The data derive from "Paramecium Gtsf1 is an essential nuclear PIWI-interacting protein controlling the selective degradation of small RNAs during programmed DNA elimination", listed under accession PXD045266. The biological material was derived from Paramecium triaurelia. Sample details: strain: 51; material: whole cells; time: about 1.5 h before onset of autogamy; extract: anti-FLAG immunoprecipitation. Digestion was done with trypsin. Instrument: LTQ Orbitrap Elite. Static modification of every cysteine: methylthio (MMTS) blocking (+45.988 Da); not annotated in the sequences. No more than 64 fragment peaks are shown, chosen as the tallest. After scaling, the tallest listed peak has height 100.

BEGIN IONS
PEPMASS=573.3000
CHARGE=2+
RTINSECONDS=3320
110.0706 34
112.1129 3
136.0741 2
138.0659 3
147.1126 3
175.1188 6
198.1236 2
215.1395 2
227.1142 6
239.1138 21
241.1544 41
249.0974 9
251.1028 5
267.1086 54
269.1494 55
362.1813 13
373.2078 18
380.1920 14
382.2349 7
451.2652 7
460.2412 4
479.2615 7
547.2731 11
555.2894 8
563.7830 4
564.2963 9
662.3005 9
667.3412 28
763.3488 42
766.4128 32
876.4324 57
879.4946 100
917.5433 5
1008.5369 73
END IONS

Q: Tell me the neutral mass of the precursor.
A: Applying (m/z − 1.00728) × 2 yields 1144.585 Da.

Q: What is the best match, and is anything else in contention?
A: HELVSEYLR (prob. 99%)

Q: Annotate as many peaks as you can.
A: 879.4946 y7; 1008.5369 y8; 267.1086 b2; 110.0706 H immonium; 766.4128 y6; 667.3412 y5; 239.1138 a2; 380.1920 b3; 362.1813 b3-18; 249.0974 b2-18; 564.2963 p-18(2+); 479.2615 b4; 451.2652 y3; 175.1188 y1; 136.0741 Y immonium

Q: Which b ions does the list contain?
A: b2, b3 and b4.

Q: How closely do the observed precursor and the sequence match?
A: Computed m/z 573.3011, giving -1.9 ppm error.

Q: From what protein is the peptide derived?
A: Uncharacterized protein (POCTA_138.1.T0090058, A0A8S1SCR8, Paramecium octaurelia), residues 5962 to 5970.

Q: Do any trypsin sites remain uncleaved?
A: Missed sites: 0.